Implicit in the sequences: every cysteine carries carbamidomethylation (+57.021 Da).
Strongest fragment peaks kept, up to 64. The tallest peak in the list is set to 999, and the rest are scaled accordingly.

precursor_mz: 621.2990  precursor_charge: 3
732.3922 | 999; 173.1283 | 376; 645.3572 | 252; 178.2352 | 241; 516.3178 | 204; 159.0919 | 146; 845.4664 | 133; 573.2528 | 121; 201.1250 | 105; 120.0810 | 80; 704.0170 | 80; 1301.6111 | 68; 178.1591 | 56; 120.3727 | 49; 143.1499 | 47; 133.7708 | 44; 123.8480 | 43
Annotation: 732.3922 (y6), 173.1283 (a2), 645.3572 (y5), 516.3178 (y4), 159.0919 (immonium W), 845.4664 (y7), 201.1250 (b2)
Rank 1: SIWEDGEEALSEEVLR (90%)
Mods: none | Chemical formula: C80H124N20O31 | Theoretical neutral mass: 1860.8741 Da | Explained intensity: 73%

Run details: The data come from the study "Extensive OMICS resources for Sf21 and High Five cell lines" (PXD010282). Species in the dataset: Spodoptera frugiperda and Trichoplusia ni. Conditions of this sample: strain: High Five; material: cells; extract: tryptic peptides, high pH reversed-phase prefractionated; method: MaxQuant Andromeda peak list, HCD FTMS. Cleaved with trypsin. These are deconvoluted peaks, so an ion of higher charge, the precursor included, can appear at its 1+ m/z.